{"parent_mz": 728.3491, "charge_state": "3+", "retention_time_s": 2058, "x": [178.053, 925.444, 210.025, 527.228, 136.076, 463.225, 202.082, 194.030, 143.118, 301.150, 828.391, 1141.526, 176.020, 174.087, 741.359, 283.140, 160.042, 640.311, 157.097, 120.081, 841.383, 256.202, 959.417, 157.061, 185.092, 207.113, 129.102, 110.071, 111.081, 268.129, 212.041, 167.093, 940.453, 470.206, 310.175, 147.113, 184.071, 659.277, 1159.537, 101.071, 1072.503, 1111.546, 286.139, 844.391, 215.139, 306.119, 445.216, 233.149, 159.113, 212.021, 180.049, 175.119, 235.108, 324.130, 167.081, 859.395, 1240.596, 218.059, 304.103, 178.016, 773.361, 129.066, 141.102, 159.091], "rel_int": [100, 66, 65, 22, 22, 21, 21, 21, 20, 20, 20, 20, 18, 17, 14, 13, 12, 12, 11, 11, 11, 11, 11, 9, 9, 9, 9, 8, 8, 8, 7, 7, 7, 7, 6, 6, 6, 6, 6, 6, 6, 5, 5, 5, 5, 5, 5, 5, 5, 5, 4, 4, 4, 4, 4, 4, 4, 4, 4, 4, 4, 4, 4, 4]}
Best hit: NSVYATHADISVPSTLGC(cam)YK [secure]
Chemical formula: C95H147N25O32S
Calculated mass: 2182.0365 Da
Precursor mass error: -5.0 ppm
Bonds covered: 15 of 19
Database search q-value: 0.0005
Measured neutral mass: 2182.025 Da
Residues the ladder does not order: N1-S2, Y4-H7
Fragment ions: 110.071 [Imm-H]; 129.102 [y1-H2O]; 136.076 [Imm-Y]; 147.113 [y1]; 157.097 [internal-PS-CO]; 167.081 [internal-PS-H2O]; 174.087 [a2]; 184.071 [b2-H2O]; 185.092 [internal-PS]; 202.082 [b2]; 207.113 [internal-YA-CO]; 215.139 [internal-TL]; 218.059 [internal-GC(cam)]; 235.108 [internal-YA]; 268.129 [internal-PST-H2O]; 283.140 [b3-H2O]; 286.139 [internal-PST]; 301.150 [b3]; 310.175 [y2]; 324.130 [internal-HAD]; 463.225 [y8^2]; 470.206 [y3]; 527.228 [y4]; 640.311 [y5]; 741.359 [y6]; 773.361 [b7]; 828.391 [y7]; 844.391 [b8]; 925.444 [y8]; 959.417 [b9]; 1072.503 [b10]; 1111.546 [y10]; 1141.526 [b11-H2O]; 1159.537 [b11]; 1240.596 [b12-H2O]

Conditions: The sample comes from Macrostomum lignano. Sample details: strain: DV1; material: adhesive footprints. The digestion used trypsin. Note that the data were acquired on Q Exactive with HCD fragmentation.